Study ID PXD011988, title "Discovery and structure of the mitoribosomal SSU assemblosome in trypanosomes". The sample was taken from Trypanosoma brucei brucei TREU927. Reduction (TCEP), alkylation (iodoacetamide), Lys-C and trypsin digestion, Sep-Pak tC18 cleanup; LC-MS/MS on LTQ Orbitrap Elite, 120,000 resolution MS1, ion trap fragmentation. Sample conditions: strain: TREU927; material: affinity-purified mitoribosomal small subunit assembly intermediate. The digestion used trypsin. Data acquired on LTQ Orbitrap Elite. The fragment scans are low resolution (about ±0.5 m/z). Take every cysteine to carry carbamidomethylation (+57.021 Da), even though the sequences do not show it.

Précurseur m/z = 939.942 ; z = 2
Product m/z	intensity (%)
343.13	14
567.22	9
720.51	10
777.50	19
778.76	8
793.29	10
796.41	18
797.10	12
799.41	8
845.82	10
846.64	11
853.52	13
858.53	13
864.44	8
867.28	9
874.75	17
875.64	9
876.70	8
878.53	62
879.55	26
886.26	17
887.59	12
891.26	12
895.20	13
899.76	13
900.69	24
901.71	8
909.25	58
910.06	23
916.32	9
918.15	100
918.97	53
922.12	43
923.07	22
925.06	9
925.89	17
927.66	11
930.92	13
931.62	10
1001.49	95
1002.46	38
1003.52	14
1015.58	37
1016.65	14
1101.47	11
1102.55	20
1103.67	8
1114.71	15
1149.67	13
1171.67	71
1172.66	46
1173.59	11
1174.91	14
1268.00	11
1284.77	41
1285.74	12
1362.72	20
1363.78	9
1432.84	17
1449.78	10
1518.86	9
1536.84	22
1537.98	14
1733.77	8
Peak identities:
mz,ion
777.50,y7
878.53,y8 +T
1015.58,y9 +D(na)
1114.71,y10 +V
1171.67,y11 +G
1284.77,y12 +I
796.41,y14^2 +CF
874.75,y16^2 +GV
864.44,b8
1001.49,b9 +D(na)
1102.55,b10 +T
1362.72,b12 +PY
1449.78,b13 +S
1536.84,b14 +S
930.92,prec-H2O^2
879.55,y8+i
1002.46,b9+i
1016.65,y9+i
1103.67,b10+i
1172.66,y11+i
1285.74,y12+i
1363.78,b12+i
1537.98,b14+i
Match: MGVCFIGVDTPYSSPVK + a sodium ion in place of a proton (+21.982 Da) (site open) - 90%
Protein: Ribosomal protein L11, putative (30M24.135, Q586R9)
Location: 187-203
Neutral mass: 1877.869 Da